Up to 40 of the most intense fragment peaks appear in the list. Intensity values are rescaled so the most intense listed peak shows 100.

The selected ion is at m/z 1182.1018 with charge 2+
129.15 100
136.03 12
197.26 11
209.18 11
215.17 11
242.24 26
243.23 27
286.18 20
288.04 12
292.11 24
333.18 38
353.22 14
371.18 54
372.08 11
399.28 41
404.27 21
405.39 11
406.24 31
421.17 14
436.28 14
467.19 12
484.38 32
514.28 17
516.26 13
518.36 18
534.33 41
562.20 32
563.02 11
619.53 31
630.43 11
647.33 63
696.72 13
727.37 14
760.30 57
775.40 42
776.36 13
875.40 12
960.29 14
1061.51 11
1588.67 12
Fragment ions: 129.15 [y(1)-H2O], 136.03 [imm Y], 242.24 [b(2)], 333.18 [y(2)], 353.22 [b(3)-H2O], 371.18 [b(3)], 372.08 [b(3) isotope], 404.27 [y(3)], 467.19 [b(4)-NH3], 484.38 [b(4)], 518.36 [y(4)], 630.43 [b(5)-NH3], 647.33 [b(5)], 760.30 [y(6)], 775.40 [b(6)], 776.36 [b(6) isotope], 875.40 [y(7)], 1061.51 [y(18)^2], 1588.67 [y(14)]
ID: LKELYKPETGESLDNQNAWK - 0.99
Calculated mass: 2362.1805 Da | Matched intensity: 58% | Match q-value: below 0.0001 | Taxon: Salmonella phage | Stretches of unproven order: L1-K2, P7-L13, N15-Q16, W19-K20

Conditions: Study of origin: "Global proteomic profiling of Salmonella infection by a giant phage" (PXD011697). The sample was sourced from Salmonella phage SPN3US. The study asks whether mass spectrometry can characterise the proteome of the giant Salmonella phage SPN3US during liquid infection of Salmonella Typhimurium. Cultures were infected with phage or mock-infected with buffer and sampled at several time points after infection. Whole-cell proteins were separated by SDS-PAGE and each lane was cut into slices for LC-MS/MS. Digestion protease: trypsin. Acquisition was done on Orbitrap Fusion Lumos. Fragment masses are of low resolution, good to about 0.5 m/z.